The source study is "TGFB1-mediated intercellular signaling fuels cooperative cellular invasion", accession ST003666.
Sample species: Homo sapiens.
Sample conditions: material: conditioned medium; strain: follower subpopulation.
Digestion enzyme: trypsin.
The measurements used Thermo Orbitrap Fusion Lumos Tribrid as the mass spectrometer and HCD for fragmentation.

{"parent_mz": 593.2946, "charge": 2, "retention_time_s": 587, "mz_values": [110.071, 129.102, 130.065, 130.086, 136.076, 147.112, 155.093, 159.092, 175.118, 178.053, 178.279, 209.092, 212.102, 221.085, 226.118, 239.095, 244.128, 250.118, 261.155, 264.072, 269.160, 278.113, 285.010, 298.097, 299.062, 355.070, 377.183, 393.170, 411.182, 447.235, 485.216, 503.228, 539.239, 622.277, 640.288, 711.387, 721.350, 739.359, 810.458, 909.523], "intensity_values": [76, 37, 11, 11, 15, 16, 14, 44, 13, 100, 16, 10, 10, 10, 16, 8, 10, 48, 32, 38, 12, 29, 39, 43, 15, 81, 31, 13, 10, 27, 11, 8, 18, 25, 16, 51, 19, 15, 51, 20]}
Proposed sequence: HC[+57.0215]LQTVWNK
Reliability: 0.99
Modified residues: carbamidomethylation on C2 | Molecular formula: C52H80N16O14S | Theoretical neutral mass: 1184.5761 Da | Mass error: -1.2 ppm | Explained intensity: 39% | Bonds covered: 7 of 8 | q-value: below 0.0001 | Organism: Homo sapiens | Order taken from the database: H1-C2
Matched peaks: imm(H) (110.07) | y1-H2O+ (129.10) | y1-NH3+ (130.09) | y1+ (147.11) | imm(W) (159.09) | y2-NH3+ (244.13) | y2+ (261.16) | b2+ (298.10) | b3-H2O+ (393.17) | b3+ (411.18) | y3+ (447.24) | internal C[+57.0215]LQT (503.23) | b4+ (539.24) | b5-H2O+ (622.28) | b5+ (640.29) | b6-H2O+ (721.35) | b6+ (739.36)